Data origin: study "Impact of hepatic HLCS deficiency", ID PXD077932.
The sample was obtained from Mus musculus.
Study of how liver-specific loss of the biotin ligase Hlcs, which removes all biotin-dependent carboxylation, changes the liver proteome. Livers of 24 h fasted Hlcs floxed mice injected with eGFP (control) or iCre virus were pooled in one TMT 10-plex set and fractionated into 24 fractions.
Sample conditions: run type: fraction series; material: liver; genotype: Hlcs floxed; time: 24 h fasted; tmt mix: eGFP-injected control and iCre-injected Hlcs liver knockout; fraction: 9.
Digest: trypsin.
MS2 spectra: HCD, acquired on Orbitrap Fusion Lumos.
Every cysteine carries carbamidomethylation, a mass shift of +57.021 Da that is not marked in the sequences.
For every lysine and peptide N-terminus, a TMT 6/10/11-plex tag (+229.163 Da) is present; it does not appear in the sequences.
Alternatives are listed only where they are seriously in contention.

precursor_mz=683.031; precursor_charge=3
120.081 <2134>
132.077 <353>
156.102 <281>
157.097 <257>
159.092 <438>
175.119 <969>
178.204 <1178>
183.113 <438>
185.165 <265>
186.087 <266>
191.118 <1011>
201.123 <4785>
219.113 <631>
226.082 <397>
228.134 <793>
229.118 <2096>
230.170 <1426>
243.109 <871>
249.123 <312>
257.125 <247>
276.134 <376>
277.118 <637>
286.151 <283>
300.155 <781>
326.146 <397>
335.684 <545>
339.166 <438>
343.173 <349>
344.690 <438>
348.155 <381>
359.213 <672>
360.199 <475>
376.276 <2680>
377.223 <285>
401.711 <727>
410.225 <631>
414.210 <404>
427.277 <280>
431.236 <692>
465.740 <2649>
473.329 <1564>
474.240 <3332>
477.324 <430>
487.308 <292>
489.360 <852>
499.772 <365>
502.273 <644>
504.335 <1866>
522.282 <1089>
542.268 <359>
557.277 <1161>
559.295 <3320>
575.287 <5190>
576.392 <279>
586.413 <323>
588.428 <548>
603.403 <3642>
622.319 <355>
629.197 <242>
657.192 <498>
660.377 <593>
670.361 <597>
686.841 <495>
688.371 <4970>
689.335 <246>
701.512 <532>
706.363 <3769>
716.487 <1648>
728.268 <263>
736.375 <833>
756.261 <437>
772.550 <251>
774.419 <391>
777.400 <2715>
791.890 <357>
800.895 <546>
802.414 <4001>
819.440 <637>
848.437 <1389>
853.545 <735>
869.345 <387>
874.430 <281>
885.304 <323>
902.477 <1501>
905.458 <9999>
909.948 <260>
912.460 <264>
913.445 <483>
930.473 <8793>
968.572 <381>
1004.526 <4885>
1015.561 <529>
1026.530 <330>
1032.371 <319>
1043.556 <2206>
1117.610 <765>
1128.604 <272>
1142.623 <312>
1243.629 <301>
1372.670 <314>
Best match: EN[Deamidated]TLNQLVGAAFGAAGQR (99%)
Modified residues: deamidation on N2
Formula: C85[13C]4H144N25[15N]O29
Theoretical neutral mass: 2046.0697 Da
Matched intensity: 63%
Cleavages seen: 16 of 17
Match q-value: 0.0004
Protein match: Methylmalonate-semialdehyde/malonate-semialdehyde dehydrogenase [acylating], mitochondrial (Aldh6a1, Q9EQ20)
Residues: 299-316
Residues the ladder does not order: G16-Q17
Labelled peaks:
mz,ion
120.081,immonium F
157.097,internal-VG
175.119,y1
186.087,internal-GQ
191.118,internal-AF-CO
219.113,internal-AF
228.134,internal-LN
230.170,cleaved tag
243.109,internal-NQ
257.125,internal-AGQ
276.134,internal-AFG
286.151,y2-NH3
343.173,y3-NH3
359.213,b1
360.199,y3
414.210,y4-NH3
431.236,y4
474.240,b2
502.273,y5
542.268,y6-NH3
557.277,b3-H2O
559.295,y6
575.287,b3
660.377,a4
670.361,b4-H2O
688.371,b4
689.335,y7-NH3
706.363,y7
774.419,a5
777.400,y8
802.414,b5
848.437,y9
902.477,a6
905.458,y10
912.460,b6-H2O
913.445,b6-NH3
930.473,b6
1004.526,y11
1015.561,a7
1026.530,b7-NH3
1043.556,b7
1117.610,y12
1142.623,b8